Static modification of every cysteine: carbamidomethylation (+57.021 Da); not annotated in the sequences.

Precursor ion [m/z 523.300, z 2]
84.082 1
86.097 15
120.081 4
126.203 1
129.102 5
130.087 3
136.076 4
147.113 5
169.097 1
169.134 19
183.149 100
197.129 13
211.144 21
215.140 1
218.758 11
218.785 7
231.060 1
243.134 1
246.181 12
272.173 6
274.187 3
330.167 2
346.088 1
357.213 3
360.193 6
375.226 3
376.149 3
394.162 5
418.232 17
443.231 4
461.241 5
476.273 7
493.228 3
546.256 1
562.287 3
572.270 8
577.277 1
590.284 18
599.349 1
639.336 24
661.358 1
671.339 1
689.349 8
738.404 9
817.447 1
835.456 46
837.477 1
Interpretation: PIPVYTEVK (0.99)
PTMs: none | Chemical formula: C50H80N10O14 | Theoretical neutral mass: 1044.5855 Da | From protein: LD27203p (Vajk4, Q7K0W4) | Taxon: Drosophila melanogaster | Neutral mass: 1044.585 Da
Peaks accounted for:
y1: 147.113
y2: 246.181
y3: 375.226
y4: 476.273
y5: 639.336
y6: 738.404
y7: 835.456
y7²⁺: 418.232
b2: 211.144
y1-H2O: 129.102
y1-NH3: 130.087
y3-H2O: 357.213
y7-H2O: 817.447
a2: 183.149
internal PV-CO: 169.134
internal PV: 197.129
internal TEV: 330.167
internal PVY: 360.193
internal YTE-H2O: 376.149
internal YTE: 394.162
internal PVYT: 461.241
internal VYTE: 493.228
internal PVYTE: 590.284
internal PVYTEV: 689.349
imm(K-NH3): 84.082
imm(L/I): 86.097
imm(Y): 136.076

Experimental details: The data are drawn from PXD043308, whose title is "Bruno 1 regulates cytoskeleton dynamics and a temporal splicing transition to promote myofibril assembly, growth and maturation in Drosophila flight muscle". The analysed material came from Drosophila melanogaster. Experimental condition: material: flight muscle. Digestion enzyme: trypsin. Instrument: Q Exactive HF; fragmentation: HCD.